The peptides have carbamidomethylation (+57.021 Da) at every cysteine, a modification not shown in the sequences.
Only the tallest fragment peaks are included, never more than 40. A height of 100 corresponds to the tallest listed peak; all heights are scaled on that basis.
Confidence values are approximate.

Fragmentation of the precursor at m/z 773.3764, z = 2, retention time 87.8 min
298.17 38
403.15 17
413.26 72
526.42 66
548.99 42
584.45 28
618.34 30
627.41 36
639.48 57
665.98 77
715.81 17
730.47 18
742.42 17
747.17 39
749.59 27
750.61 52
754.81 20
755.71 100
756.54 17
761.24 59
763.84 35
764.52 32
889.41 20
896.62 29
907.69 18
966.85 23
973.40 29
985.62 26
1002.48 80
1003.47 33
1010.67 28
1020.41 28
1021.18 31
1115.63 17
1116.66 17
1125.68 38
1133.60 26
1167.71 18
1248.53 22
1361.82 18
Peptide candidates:
  EYQDNEQLLDIR(+10) (confidence 99%)
Modifications: a heavy SILAC label on R12 | Molecular formula: C59[13C]6H102N14[15N]4O25 | Matched intensity: 49% | Backbone bonds with an ion: 9 of 11 | Residues whose order the peaks leave open: E1-Y2, E6-Q7
Marked peaks: 298.17: y2 | 403.15: b3-18 | 413.26: y3 | 526.42: y4 | 627.41: y10(2+) | 639.48: y5 | 749.59: y6-18 | 764.52: precursor-18(2+) | 889.41: b7-18 | 896.62: y7 | 1002.48: b8-18 | 1003.47: b8-18 iso1 | 1010.67: y8 | 1020.41: b8 | 1115.63: b9-18 | 1125.68: y9 | 1133.60: b9 | 1248.53: b10 | 1361.82: b11

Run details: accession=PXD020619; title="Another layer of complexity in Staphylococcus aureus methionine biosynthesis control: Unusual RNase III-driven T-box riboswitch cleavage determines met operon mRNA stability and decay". Origin (species): Staphylococcus aureus subsp. aureus str. Newman. Digestion enzyme: trypsin. MS2 fragmentation method: CID. Fragment m/z values are accurate only to about 0.5.